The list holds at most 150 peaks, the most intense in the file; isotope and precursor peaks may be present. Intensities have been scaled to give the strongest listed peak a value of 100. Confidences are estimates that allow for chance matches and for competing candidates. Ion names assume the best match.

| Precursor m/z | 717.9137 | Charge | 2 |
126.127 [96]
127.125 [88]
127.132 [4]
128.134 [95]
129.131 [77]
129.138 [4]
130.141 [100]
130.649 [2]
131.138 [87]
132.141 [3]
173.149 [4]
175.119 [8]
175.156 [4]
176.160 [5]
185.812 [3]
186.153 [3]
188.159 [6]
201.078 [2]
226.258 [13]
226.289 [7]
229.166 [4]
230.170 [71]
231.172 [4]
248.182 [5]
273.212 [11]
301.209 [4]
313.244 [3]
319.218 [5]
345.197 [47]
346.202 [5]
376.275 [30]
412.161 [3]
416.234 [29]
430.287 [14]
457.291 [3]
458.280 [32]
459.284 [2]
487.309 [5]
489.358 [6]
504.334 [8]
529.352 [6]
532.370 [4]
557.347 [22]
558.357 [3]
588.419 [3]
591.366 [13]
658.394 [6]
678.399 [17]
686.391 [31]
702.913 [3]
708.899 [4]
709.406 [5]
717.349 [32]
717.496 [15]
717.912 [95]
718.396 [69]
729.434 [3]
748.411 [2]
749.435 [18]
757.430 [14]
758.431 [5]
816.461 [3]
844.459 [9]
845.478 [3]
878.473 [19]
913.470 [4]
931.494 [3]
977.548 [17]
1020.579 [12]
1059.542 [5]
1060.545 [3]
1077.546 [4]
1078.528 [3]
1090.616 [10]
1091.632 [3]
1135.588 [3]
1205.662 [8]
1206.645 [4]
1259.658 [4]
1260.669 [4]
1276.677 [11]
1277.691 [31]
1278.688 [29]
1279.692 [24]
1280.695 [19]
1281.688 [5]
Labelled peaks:
tag reporter 126.127
tag reporter 127.125
tag reporter 127.132
tag reporter 128.134
tag reporter 129.131
tag reporter 129.138
tag reporter 130.141
tag reporter 131.138
tag reporter 13C 132.141
cleaved tag 230.170
cleaved tag 13C 231.172
b(1) 345.197
b(1) 13C 346.202
y(1) 376.275
a(2) 430.287
b(2) 458.280
b(2) 13C 459.284
y(2)-NH3 487.309
y(2) 504.334
a(3) 529.352
b(3) 557.347
y(3) 591.366
a(4) 658.394
y(4) 678.399
b(4) 686.391
p-NH3²⁺ 709.406
p²⁺ 717.912
a(5) 729.434
y(5) 749.435
b(5) 757.430
b(5) 13C 758.431
a(6) 816.461
b(6) 844.459
y(6) 878.473
b(7) 931.494
y(7) 977.548
b(8) 1059.542
b(8) 13C 1060.545
Plausible peptides: {"(tmt)-DIVEASSQK(tmt)": "very strong"}
Chemical formula: C56[13C]8H109N13[15N]2O21
Precursor mass error: -0.2 ppm
Intensity explained: 71%
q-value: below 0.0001
Protein: Cap-specific mRNA (nucleoside-2'-O-)-methyltransferase 1 (CMTR1, Q8N1G2)
Organism: Homo sapiens
Observed mass: 1433.813 Da
Residues the ladder does not order: none

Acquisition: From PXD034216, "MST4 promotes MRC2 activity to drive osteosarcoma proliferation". Sample source (organism): Homo sapiens. Cleaved with trypsin. The mass spectrometer used was Orbitrap Fusion, with HCD as the fragmentation method.